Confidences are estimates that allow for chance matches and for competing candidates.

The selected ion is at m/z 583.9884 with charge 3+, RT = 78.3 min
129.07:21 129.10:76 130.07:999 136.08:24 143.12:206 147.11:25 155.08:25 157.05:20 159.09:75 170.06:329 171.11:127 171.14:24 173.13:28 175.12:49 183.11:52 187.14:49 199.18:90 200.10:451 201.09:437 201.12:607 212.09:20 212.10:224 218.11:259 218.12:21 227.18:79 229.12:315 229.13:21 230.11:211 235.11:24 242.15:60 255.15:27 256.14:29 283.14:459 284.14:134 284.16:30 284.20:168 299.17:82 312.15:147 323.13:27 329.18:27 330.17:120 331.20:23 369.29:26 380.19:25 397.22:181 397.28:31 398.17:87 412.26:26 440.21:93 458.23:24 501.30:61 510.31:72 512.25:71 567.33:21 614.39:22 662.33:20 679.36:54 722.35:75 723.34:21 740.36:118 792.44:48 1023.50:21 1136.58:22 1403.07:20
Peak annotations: 201.12 a2; 283.14 internal PNA; 200.10 y2-H2O; 201.09 y2-NH3; 229.12 b2; 218.11 y2; 397.22 internal PWL; 284.20 internal IIG; 312.15 b3-H2O; 330.17 b3; 740.36 b7; 440.21 b4-H2O; 299.17 internal GIQ; 722.35 b7-H2O; 159.09 W immonium; 510.31 internal PWLI; 501.30 y5; 679.36 internal PNAPWL; 397.28 internal LIIG; 412.26 internal IGIQ; 380.19 internal PNAP; 458.23 b4; 331.20 y3; 614.39 y6; 1136.58 b10; 723.34 b7-NH3; 1023.50 b9
Match: DLTQPNAPWLIIGIQA, very strong, 99%
Molecular formula: C81H128N20O23
Matched intensity: 54%
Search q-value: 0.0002
Protein: Transport protein (VSAL_I1004, B6EIP5)
Location: 301-316
Neutral mass: 1748.943 Da
Residues whose order the peaks leave open: D1-L2, P5-A7, P8-W9, I12-G13, Q15-A16

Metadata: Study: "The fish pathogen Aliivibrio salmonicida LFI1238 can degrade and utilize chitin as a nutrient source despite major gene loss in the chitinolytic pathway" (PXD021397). Organism of origin: Aliivibrio salmonicida LFI1238. Experimental condition: strain: LFI1238; medium: minimal medium with 1% beta-chitin as sole carbon source; time: mid-exponential phase. Proteolysis: trypsin. The measurements used Q Exactive as the mass spectrometer and HCD for fragmentation.